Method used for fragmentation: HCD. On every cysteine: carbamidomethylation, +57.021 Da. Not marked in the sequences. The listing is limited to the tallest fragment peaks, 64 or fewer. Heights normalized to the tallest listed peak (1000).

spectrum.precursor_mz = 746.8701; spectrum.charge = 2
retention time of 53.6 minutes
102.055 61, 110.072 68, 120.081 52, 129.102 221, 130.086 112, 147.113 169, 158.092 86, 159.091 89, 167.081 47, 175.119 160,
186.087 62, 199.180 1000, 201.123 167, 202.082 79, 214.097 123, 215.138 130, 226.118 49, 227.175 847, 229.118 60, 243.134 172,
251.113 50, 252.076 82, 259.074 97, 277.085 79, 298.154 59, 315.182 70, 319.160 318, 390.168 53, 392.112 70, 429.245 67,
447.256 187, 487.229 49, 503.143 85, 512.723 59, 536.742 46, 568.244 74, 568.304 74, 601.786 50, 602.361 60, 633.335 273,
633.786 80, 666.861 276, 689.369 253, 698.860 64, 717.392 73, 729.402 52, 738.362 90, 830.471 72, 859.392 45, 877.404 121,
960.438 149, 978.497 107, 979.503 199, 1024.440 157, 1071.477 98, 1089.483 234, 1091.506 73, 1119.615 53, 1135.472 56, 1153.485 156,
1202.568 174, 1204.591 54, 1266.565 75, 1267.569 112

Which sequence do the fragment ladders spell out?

In neutral form, the 2+ precursor at m/z 746.8701 has a mass of 1491.726 Da.

y-ion series, C-terminus onward, starting at 19.018 (water plus a proton):
y1 147.113: +128.095 = K
y3 319.160: +172.047 = perhaps D + G (order unknown)
y4 447.256: +128.096 = K
y5 633.335: +186.079 = W
y7 877.404: +244.069 = perhaps D + E, or M(+15.99) + P (order unknown)
y8 1024.440: +147.036 = M(+15.99)
y9 1153.485: +129.045 = E
y10 1266.565: +113.080 = L/I
From the last y ion to the whole peptide (MH+): 226.17 = maybe L/I + L/I

What the steps support is [226.17 Da]LEM[+15.9949][244.069 Da]WK[172.047 Da]K; they leave the rest open. Any L could be I.

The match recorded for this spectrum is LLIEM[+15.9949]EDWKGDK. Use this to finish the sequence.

- LL: calculated 226.168, observed 226.17
- ED: calculated 244.070, observed 244.069
- GD: calculated 172.048, observed 172.047
Total: 1491.728 Da calculated, 1491.726 Da from the precursor.

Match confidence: very strong, 99%
Annotation:
147.11	y1
319.16	y3
447.26	y4
633.34	y5
877.40	y7
1024.44	y8
512.72	y8^2
1153.49	y9
1266.57	y10
633.79	y10^2
227.18	b2
129.10	y1-H2O
130.09	y1-NH3
429.25	y4-H2O
859.39	y7-H2O
960.44	y8-CH4SO
1089.48	y9-CH4SO
1135.47	y9-H2O
568.24	y9-H2O^2
1202.57	y10-CH4SO
601.79	y10-CH4SO^2
199.18	a2
738.36	prec-NH3^2
215.14	IE-CO internal
243.13	IE internal
259.07	EM[+15.9949]-H2O internal
277.09	EM[+15.9949] internal
315.18	WK internal
390.17	IEM[+15.9949] internal
392.11	M[+15.9949]ED internal
487.23	DWKG internal
102.06	imm(E)
159.09	imm(W)
1267.57	y10 iso1